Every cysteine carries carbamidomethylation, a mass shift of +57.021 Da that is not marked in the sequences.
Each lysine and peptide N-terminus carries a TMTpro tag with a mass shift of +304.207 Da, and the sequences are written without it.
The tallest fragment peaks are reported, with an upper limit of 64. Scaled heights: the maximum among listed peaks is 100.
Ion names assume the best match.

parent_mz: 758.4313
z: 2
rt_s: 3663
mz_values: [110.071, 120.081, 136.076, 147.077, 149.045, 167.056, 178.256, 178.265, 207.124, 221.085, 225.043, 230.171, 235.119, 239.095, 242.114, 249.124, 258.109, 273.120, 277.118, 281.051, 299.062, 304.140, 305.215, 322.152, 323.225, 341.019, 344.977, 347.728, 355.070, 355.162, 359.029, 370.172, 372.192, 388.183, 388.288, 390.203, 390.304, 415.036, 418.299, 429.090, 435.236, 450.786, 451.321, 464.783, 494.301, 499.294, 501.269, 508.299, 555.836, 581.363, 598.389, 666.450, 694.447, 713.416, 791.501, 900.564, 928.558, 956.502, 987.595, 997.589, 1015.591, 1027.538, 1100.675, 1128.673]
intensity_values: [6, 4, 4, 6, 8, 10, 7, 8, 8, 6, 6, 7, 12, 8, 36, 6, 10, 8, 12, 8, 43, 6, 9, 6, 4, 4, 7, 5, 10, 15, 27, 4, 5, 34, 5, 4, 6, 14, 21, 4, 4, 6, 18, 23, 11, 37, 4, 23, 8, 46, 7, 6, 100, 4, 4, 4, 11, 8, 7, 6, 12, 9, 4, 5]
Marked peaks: 147.077 y1; 388.183 y3; 501.269 y4; 418.299 b1; 581.363 b2; 694.447 b3; 791.501 b4; 928.558 b5; 464.783 b5++; 1015.591 b6; 508.299 b6++; 1128.673 b7; 258.109 y2-NH3; 370.172 y3-H2O; 997.589 b6-H2O; 499.294 b6-H2O++; 555.836 b7-H2O++; 390.304 a1; 666.450 a3; 900.564 a5; 987.595 a6; 1100.675 a7; 207.124 int(PH-CO); 235.119 int(PH); 242.114 int(P[Oxidation]Q); 304.140 int(PHS-H2O); 322.152 int(PHS); 435.236 int(LPHS); 110.071 H immonium; 136.076 Y immonium; 305.215 whole tag
Possible sequences:
* IYLPHSLP[Oxidation]QQ [moderate]
Measured neutral mass: 1514.848 Da

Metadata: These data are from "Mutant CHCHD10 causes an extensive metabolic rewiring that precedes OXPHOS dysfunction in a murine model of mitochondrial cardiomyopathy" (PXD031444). This one is from Mus musculus. Conditions of this sample: material: heart. Enzyme: trypsin. Spectra were recorded on Orbitrap Fusion Lumos using HCD fragmentation.